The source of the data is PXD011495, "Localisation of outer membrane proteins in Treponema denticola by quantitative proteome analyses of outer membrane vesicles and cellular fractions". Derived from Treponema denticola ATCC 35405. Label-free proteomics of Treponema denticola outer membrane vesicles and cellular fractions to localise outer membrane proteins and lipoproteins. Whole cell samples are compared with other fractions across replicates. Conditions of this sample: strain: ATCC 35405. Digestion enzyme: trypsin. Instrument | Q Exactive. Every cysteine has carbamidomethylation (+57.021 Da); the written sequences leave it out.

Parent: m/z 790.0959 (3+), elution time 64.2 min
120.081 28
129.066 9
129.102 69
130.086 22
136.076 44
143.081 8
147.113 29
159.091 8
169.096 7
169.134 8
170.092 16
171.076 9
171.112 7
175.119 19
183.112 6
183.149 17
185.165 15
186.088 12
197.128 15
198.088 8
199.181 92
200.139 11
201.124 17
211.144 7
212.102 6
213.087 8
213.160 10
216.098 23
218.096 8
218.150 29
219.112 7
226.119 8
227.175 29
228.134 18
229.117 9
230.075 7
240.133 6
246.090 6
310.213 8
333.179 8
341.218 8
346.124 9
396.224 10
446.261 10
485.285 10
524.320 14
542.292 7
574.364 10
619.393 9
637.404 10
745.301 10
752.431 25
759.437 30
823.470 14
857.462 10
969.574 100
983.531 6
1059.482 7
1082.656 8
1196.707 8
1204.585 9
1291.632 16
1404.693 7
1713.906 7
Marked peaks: 969.57 is y9; 199.18 is a2; 129.10 is y1-H2O; 759.44 is y7; 227.18 is b2; 218.15 is y2; 147.11 is y1; 216.10 is internal-NT; 130.09 is y1-NH3; 228.13 is internal-IN; 201.12 is y2-NH3; 183.15 is internal-IP-CO; 524.32 is internal-PIGQK; 186.09 is internal-GQ; 200.14 is y2-H2O; 396.22 is internal-PIGQ; 485.29 is y9++; 637.40 is internal-PIGQKL; 446.26 is y4; 229.12 is internal-DL; 346.12 is internal-TED; 341.22 is b3; 1082.66 is y10; 333.18 is y3; 198.09 is internal-NT-H2O; 1196.71 is y11; 211.14 is internal-IP; 171.11 is internal-IG
Proposed sequence: IINTSGQTEDLNIPIGQKLDAK
Est. probability: 0.99
Explained intensity: 61%; Bond coverage: 10 of 21; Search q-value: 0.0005; Order not fixed by the main ion series: T4-L11, P14-I15, G16-K18